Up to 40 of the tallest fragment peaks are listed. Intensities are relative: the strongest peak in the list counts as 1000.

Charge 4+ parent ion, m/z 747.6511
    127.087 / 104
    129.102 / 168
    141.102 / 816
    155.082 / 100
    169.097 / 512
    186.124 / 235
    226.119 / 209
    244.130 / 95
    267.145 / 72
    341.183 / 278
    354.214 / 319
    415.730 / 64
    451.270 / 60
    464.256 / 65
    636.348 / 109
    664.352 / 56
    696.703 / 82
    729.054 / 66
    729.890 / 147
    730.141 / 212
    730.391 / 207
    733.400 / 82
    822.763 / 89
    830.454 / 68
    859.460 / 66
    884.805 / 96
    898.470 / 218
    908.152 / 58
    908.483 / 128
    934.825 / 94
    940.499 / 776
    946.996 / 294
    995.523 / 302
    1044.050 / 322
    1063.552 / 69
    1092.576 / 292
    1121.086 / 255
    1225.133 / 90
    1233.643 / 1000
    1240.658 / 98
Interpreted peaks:
int(GP-CO) 127.087
a2 141.102
int(GP) 155.082
b2 169.097
int(GK) 186.124
y2-H2O 226.119
y2 244.130
y3 341.183
int(KPQ) 354.214
int(PPAGK) 451.270
b14-H2O^2 636.348
y29^4 729.890
y29^4 13C 730.141
b8-NH3 730.391
y24^3 822.763
y17^2 898.470
y27^3 908.152
y27^3 13C 908.483
y28^3 940.499
y18^2 946.996
y19^2 995.523
y20^2 1044.050
y21^2 1092.576
y22^2 1121.086
y24-NH3^2 1225.133
y24^2 1233.643
Likeliest peptide: APPAGKPQGPPPPPQGGRPPRPAQGQQPPQ
Estimated probability: 90%
Close rivals: nothing close
PTMs: none
Monoisotopic mass: 2986.5638 Da
Mass error: +3.8 ppm
Backbone bonds with an ion: 12 of 29
Taxon: Homo sapiens

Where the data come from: The biological material was derived from Homo sapiens. Recorded for this sample: material: stimulated saliva; extract: LysC and trypsin digest; method: nano-LC C18 reversed phase, Q Exactive HF, top12 DDA HCD. The technique used to fragment the peptides was HCD.